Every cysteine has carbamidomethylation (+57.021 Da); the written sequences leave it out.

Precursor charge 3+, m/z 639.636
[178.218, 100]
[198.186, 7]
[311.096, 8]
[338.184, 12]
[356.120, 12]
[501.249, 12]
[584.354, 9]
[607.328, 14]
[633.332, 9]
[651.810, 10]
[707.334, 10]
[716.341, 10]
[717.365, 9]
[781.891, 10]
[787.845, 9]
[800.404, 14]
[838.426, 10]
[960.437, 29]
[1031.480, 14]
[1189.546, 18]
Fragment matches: y2 at 338.184 | b4-NH3 at 356.120 | y3 at 501.249 | y10++ at 651.810 | y11-H2O++ at 707.334 | y11++ at 716.341 | y5 at 800.404 | y6 at 960.437 | y7 at 1031.480 | y9 at 1189.546
What it could be:
1. SGNNIELGTACGK(+114.04)YYR, very high
Modifications: a diglycine remnant of ubiquitin on K13; Molecular formula: C80H125N25O28S; Calculated mass: 1915.8847 Da; Matched intensity: 43%; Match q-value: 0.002; Protein: Large ribosomal subunit protein eL30 (RPL30, P62888); Residues: 75-90; Species: Homo sapiens; Peptide ends: one end was not made by the enzyme

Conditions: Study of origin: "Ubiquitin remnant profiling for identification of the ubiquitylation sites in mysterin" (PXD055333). Organism(s): Homo sapiens. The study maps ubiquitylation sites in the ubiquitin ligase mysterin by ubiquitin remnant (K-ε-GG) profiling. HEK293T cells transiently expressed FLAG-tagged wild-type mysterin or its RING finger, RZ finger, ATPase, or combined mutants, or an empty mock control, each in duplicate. Experimental condition: strain: HEK293T; material: cells; genotype: mysterin RING finger and RZ finger mutant (H4014N/H4509A) overexpression; extract: K-ε-GG ubiquitin remnant peptide enrichment. Digest: trypsin. Note that the data were acquired on Orbitrap Fusion Lumos with HCD fragmentation.